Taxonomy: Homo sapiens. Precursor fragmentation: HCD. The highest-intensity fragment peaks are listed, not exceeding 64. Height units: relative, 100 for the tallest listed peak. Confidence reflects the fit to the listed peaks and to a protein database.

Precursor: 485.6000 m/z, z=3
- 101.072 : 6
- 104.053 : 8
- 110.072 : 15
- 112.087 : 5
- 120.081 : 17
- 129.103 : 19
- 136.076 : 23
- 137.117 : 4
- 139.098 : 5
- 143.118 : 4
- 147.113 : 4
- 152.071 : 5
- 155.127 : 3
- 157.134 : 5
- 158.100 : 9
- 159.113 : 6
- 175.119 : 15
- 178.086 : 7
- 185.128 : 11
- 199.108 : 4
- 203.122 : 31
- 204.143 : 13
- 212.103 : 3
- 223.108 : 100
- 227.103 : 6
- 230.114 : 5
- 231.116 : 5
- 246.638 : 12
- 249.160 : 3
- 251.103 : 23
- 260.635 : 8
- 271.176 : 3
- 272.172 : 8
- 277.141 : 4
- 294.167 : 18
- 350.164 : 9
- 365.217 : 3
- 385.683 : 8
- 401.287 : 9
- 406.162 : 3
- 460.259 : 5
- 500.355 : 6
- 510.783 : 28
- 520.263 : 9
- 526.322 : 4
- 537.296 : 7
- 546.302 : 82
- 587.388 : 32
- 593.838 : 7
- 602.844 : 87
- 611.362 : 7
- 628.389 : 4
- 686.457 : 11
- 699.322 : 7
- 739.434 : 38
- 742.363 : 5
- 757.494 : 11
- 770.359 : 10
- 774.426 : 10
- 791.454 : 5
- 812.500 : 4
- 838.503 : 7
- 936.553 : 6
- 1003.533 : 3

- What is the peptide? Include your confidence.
  1. SYIATQYSLRPR (0.99)

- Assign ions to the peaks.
  101.072: Imm-Q | 112.087: Imm-R-NH3 | 136.076: Imm-Y | 157.134: int IA-CO | 175.119: y(1) | 185.128: int IA | 212.103: int TQ-H2O | 223.108: a(2) | 230.114: int TQ | 251.103: b(2) | 272.172: y(2) | 460.259: y(7)++ | 510.783: y(8)++ | 537.296: y(9)-H2O++ | 546.302: y(9)++ | 593.838: y(10)-H2O++ | 602.844: y(10)++ | 611.362: y(5)-NH3 | 628.389: y(5) | 774.426: y(6)-NH3 | 791.454: y(6) | 1003.533: y(8)-NH3

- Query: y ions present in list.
  y1, y2, y5, y6, y7, y8, y9 and y10.